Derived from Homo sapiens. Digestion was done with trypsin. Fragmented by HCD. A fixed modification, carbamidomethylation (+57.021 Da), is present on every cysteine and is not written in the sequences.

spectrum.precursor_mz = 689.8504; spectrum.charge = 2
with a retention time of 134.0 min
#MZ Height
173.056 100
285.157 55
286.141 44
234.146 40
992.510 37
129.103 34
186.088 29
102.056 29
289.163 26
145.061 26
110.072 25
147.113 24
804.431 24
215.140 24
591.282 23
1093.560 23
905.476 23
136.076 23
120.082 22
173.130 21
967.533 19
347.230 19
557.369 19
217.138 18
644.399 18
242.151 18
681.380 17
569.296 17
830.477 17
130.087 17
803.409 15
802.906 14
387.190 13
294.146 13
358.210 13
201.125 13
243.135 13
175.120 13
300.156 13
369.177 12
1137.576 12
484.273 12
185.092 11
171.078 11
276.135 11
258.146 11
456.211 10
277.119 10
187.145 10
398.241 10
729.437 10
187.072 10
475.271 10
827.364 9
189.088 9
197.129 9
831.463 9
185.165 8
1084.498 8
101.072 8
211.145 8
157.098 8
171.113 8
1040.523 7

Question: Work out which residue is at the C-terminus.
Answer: That is lysine (K).

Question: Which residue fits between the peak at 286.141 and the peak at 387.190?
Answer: The difference is 101.049, which corresponds to threonine (T), residue mass 101.048.

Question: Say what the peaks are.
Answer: {"147.113": "y1+ +K", "234.146": "y2+ +S", "347.230": "y3+ +I", "557.369": "y5+ +PI", "644.399": "y6+ +S", "804.431": "y7+ +C", "905.476": "y8+ +T", "992.510": "y9+ +S", "1093.560": "y10+ +T", "173.056": "b1+ +(+43.01)-E", "286.141": "b2+ +L", "387.190": "b3+ +T", "129.103": "y1-H2O+", "130.087": "y1-NH3+", "369.177": "b3-H2O+", "456.211": "b4-H2O+", "145.061": "a1+", "258.146": "a2+", "102.056": "immonium E"}

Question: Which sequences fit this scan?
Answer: (+43.01)-ELTSTCSPIISK
P(correct): 99%

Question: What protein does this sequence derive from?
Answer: Heat shock 70 kDa protein 4 (HSPA4, P34932), residues 774 to 785.

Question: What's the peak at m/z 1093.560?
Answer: mz=1093.560; ion=y10+; description=the last 10 residues (TSTCSPIISK), charge 1+

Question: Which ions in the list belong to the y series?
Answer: y1, y2, y3, y5, y6, y7, y8, y9 and y10.